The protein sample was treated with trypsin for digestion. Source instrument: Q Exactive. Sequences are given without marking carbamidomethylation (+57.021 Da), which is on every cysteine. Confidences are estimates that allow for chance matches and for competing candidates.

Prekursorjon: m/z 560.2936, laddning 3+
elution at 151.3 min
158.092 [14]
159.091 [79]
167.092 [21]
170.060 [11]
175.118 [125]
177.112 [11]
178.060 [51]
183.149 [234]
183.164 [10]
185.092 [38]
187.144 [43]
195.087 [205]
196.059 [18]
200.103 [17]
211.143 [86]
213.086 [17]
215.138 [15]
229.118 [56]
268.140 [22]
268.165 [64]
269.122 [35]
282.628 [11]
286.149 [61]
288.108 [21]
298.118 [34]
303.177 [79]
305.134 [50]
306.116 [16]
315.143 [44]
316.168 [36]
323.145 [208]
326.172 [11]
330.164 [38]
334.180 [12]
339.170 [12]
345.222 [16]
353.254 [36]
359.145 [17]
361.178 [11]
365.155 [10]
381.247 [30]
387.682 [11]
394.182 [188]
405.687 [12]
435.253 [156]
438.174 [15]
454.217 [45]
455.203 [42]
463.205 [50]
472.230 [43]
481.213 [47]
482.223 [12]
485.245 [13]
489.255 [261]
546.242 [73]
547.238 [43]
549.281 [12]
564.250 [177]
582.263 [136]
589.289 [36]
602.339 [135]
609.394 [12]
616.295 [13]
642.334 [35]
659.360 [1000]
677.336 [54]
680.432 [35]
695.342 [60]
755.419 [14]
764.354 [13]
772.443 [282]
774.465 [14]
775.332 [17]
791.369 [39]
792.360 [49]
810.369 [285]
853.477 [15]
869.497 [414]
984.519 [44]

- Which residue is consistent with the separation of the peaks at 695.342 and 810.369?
  The peaks are 115.027 apart, matching aspartate (D) with residue mass 115.027.

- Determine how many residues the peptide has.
  It has 15 residues.

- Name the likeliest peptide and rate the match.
  GHQASTLDPLGLWQR
Conf.: 99%

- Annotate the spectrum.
  175.118 (y1); 303.177 (y2); 489.255 (y3); 602.339 (y4); 659.360 (y5); 772.443 (y6); 869.497 (y7); 435.253 (y7++); 984.519 (y8); 195.087 (b2); 323.145 (b3); 394.182 (b4); 481.213 (b5); 582.263 (b6); 695.342 (b7); 810.369 (b8); 405.687 (b8++); 454.217 (b9++); 158.092 (y1-NH3); 286.149 (y2-NH3); 472.230 (y3-NH3); 642.334 (y5-NH3); 755.419 (y6-NH3); 305.134 (b3-H2O); 306.116 (b3-NH3); 463.205 (b5-H2O); 564.250 (b6-H2O); 282.628 (b6-H2O++); 677.336 (b7-H2O); 339.170 (b7-H2O++); 792.360 (b8-H2O); 167.092 (a2); 183.149 (internal PL-CO); 185.092 (internal DP-CO); 187.144 (internal TL-CO); 200.103 (internal QA); 211.143 (internal PL); 213.086 (internal DP); 215.138 (internal TL); 229.118 (internal LD); 268.165 (internal PLG); 315.143 (internal WQ); 326.172 (internal LDP); 330.164 (internal TLD); 381.247 (internal PLGL); 159.091 (immonium W)